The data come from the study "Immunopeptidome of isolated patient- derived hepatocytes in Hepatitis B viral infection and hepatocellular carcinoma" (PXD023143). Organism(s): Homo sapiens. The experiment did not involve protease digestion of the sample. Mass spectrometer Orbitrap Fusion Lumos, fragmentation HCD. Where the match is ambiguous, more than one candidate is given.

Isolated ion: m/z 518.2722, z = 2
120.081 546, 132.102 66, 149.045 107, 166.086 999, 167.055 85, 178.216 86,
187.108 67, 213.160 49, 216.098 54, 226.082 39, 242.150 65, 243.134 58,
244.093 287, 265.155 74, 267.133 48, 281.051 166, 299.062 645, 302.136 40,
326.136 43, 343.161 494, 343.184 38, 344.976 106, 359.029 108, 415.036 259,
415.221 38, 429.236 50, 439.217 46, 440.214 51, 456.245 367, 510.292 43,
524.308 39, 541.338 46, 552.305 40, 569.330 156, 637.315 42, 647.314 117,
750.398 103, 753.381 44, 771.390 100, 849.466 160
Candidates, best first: {"NEVLLSDVF": "confident"}
PTMs: none | Formula: C47H74N10O16 | Mass error: +1.4 ppm | Intensity explained: 59% | Bond coverage: 6 of 8 | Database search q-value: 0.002 | Protein: Brefeldin A-inhibited guanine nucleotide-exchange protein 2 (ARFGEF2, Q9Y6D5) | Position in protein: 1421-1429 | Organism: Homo sapiens | Neutral mass: 1034.530 Da | Order taken from the database: N1-E2, S6-D7
Ion assignments: 166.086 -> y1, 120.081 -> F immonium, 343.161 -> b3, 456.245 -> b4, 244.093 -> b2, 569.330 -> b5, 771.390 -> b7, 265.155 -> y2, 216.098 -> a2, 429.236 -> LLSD internal, 213.160 -> VL internal, 439.217 -> b4-NH3, 541.338 -> a5, 753.381 -> b7-H2O, 326.136 -> b3-NH3, 552.305 -> b5-NH3, 302.136 -> SDV internal, 226.082 -> b2-H2O, 415.221 -> LSDV internal